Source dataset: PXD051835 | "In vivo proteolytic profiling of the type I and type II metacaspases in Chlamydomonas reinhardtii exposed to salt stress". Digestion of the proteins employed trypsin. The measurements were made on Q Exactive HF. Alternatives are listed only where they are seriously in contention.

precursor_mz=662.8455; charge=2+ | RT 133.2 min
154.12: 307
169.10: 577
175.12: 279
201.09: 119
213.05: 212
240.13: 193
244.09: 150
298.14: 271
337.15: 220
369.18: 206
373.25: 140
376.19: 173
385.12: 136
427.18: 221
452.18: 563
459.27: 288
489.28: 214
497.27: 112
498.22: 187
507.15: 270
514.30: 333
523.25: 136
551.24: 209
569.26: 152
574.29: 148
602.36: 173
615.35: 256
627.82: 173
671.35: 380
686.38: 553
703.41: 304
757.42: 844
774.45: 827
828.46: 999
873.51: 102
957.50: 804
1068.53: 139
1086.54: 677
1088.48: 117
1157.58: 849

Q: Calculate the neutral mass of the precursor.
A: From (m/z − 1.00728) × 2 we get 1323.676 Da.

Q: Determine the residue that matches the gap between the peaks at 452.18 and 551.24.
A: Observed difference: 99.06. Matching residue: valine (V). Residue mass: 99.07.

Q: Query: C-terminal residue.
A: R = arginine.

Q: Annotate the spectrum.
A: 175.12 [y1 +R]; 376.19 [y3 +SN]; 489.28 [y4 +L]; 602.36 [y5 +L]; 703.41 [y6 +T]; 774.45 [y7 +A]; 873.51 [y8 +V]; 337.15 [b3 +[Gln->pyro-Glu]-QPQ]; 452.18 [b4 +D]; 551.24 [b5 +V]; 686.38 [y6-NH3]; 757.42 [y7-NH3]; 523.25 [a5]

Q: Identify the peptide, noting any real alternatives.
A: [Gln->pyro-Glu]-QPQDVATLLSNR [99%]

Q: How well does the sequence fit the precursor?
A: -1.4 ppm, based on a calculated m/z of 662.8464.